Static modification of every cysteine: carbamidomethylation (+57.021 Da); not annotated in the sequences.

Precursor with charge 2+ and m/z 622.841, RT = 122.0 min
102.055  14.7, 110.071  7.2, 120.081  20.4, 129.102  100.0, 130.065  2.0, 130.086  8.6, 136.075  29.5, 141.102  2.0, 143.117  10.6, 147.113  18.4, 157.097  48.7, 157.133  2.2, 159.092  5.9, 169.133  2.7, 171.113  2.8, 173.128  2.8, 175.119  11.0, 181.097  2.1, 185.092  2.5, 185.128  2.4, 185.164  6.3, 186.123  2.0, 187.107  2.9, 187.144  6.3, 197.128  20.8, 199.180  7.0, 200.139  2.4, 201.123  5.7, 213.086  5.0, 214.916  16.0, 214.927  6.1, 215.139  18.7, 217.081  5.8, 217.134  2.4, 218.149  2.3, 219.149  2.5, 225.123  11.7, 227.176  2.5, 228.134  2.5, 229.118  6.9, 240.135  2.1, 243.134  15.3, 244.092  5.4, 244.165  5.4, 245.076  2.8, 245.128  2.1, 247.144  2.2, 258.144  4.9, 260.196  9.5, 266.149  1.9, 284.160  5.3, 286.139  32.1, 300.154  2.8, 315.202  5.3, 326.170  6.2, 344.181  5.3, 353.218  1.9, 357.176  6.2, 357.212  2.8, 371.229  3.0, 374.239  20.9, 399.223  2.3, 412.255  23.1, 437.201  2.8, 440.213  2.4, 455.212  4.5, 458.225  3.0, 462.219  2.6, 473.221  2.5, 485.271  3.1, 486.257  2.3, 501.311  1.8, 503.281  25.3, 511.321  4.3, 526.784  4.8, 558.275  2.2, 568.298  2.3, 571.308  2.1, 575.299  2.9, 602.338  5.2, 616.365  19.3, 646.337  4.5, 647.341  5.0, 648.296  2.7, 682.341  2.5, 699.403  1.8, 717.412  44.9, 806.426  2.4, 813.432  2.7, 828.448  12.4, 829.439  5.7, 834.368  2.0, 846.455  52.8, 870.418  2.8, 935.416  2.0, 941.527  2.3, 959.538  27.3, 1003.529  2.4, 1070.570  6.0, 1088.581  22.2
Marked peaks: {"y1": 147.113, "y2": 260.196, "y3": 374.239, "y4": 503.281, "y5": 616.365, "y6": 717.412, "y7": 846.455, "y8": 959.538, "y9": 1088.581, "b2": 157.097, "b3": 286.139, "b4": 399.223, "y1-NH3": 130.086, "y3-NH3": 357.212, "y4-H2O": 485.271, "y4-NH3": 486.257, "y6-H2O": 699.403, "y7-H2O": 828.448, "y8-H2O": 941.527, "y9-H2O": 1070.570, "a2": 129.102, "a3": 258.144, "a4": 371.229, "TL-CO internal": 187.144, "TL-H2O internal": 197.128, "NL-CO internal": 200.139, "VE-CO internal": 201.123, "TL internal": 215.139, "EL-H2O internal": 225.123, "NL internal": 228.134, "VE internal": 229.118, "EL internal": 243.134, "EN internal": 244.092, "LET-H2O internal": 326.170, "LET internal": 344.181, "LEN internal": 357.176, "TLEN internal": 458.225, "ELET internal": 473.221, "imm(E)": 102.055}
Top hit: GVELETLENLK - high, 99%
Elemental formula: C54H93N13O20
Theoretical neutral mass: 1243.6660 Da
Share of listed intensity explained: 67%
Cleavages seen: 9 of 10

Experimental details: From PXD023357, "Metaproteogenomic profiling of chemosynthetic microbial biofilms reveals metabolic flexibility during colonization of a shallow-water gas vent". Enzymatic digestion was performed using trypsin.